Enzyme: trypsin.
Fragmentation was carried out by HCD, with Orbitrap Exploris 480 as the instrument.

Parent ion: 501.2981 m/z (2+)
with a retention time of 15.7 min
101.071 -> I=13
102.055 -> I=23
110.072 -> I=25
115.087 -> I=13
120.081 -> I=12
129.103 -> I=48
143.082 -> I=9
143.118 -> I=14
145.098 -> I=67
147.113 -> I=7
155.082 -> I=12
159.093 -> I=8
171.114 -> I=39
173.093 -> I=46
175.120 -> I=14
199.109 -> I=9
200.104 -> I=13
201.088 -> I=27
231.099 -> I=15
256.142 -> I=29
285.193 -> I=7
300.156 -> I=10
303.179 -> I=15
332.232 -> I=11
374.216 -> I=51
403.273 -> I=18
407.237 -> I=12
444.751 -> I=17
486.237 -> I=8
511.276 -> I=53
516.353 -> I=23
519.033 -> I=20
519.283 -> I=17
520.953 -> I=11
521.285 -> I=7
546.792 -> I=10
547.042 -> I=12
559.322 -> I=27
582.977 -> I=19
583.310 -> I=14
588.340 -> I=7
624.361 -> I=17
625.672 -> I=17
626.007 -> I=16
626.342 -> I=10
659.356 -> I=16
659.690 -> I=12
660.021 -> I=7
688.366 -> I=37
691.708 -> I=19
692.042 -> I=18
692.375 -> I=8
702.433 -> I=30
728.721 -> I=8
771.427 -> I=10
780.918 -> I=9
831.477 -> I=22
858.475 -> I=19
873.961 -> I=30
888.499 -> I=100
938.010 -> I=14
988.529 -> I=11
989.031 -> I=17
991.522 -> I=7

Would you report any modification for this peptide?
The answer is no.

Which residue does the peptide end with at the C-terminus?
Lysine, symbol K.

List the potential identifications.
IGEWLAGKK
ID confidence: 99%
Competing matches: none in contention

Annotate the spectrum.
mz,ion
102.06,imm E
129.10,y1-18
143.12,a2
147.11,y1
159.09,imm W
171.11,b2
300.16,b3
332.23,y3
407.24,y7-18^2+
444.75,y8^2+
486.24,b4
516.35,y5
702.43,y6
831.48,y7
888.50,y8
Further peaks fit a co-eluting peptide: TAEEPTKGELRDGKGYFLHAGAR, 5+, precursor 501.46. Ions: b2 173.09, y1 175.12, y3 303.18, y4 374.22, y5 511.28, y6 624.36, y7 771.43, y9 991.52